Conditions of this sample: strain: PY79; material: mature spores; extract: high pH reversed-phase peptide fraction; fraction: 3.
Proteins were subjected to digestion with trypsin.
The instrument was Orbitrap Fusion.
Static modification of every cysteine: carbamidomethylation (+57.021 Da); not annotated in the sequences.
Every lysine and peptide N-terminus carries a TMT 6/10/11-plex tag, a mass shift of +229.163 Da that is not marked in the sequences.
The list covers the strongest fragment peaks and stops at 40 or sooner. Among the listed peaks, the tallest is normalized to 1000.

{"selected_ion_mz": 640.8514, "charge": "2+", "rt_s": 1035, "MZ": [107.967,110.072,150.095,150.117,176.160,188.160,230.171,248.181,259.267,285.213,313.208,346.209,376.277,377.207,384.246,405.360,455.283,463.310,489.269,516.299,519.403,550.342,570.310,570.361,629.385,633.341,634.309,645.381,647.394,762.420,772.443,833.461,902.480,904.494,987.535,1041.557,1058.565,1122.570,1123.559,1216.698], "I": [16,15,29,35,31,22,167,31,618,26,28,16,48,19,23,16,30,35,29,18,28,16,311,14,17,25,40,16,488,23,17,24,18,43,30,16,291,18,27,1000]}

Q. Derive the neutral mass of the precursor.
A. It comes to 1279.688 Da, via (m/z − 1.00728) × 2.

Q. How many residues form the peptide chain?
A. A total of 8 residues.

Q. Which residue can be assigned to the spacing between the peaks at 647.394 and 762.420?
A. Observed 115.026, residue mass 115.027, matched to aspartate (D).

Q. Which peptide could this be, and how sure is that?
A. M[Oxidation]AADPSSK
Certainty: confident, 99%

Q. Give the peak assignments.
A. 647.394 y(4) | 570.310 b(4)-CH4SO | 230.171 cleaved tag | 376.277 y(1) | 904.494 y(7) | 634.309 b(4) | 463.310 y(2) | 455.283 b(3)-CH4SO | 833.461 y(6) | 384.246 b(2)-CH4SO | 762.420 y(5) | 377.207 b(1) | 629.385 y(4)-H2O | 550.342 y(3)